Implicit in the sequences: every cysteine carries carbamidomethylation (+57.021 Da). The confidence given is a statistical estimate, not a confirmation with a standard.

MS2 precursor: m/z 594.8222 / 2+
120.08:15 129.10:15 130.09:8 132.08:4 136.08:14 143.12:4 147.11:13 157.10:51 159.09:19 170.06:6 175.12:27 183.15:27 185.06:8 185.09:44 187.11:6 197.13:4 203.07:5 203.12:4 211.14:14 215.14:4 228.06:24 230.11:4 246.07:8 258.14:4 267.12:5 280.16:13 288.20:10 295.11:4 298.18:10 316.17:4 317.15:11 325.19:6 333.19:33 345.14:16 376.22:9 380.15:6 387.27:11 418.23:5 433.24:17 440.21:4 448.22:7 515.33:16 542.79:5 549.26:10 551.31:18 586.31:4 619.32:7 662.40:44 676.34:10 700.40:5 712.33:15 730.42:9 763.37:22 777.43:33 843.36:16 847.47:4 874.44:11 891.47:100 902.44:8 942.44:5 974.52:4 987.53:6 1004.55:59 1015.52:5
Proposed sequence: SPLNDFQVLR
Assignment confidence: 99%
Modified residues: none
Formula: C53H85N15O16
Theoretical neutral mass: 1187.6299 Da
Mass error: -0.0 ppm
Intensity explained: 57%
Bond coverage: 9 of 9
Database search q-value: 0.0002
Taxon: Homo sapiens
Neutral mass: 1187.630 Da
Residues the ladder does not order: none
What each peak is:
120.08 → imm. F
157.10 → a(2)+
175.12 → y(1)+
183.15 → internal PL-CO
185.09 → b(2)+
211.14 → internal PL
280.16 → b(3)-H2O+
288.20 → y(2)+
298.18 → b(3)+
325.19 → internal PLN
387.27 → y(3)+
440.21 → internal PLND
515.33 → y(4)+
542.79 → y(9)-NH3++
551.31 → y(9)++
586.31 → prec-NH3++
662.40 → y(5)+
777.43 → y(6)+
874.44 → y(7)-NH3+
891.47 → y(7)+
987.53 → y(8)-NH3+
1004.55 → y(8)+

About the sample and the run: Sample source (organism): Homo sapiens. Serum proteomes were profiled longitudinally in mother-infant dyads with HLA-conferred type 1 diabetes susceptibility, where infants were weaned to extensively hydrolyzed or regular infant formula. Maternal samples were taken in pregnancy, at delivery and postpartum, and infant samples from cord blood onward, to study feeding effects, dyad correlations and perinatal and age-related changes. Conditions of this sample: material: serum; clinical group: HLA-conferred type 1 diabetes risk; time: time of delivery. The peptides come from proteins digested with trypsin. Precursors were fragmented using HCD; instrument: Q Exactive HF.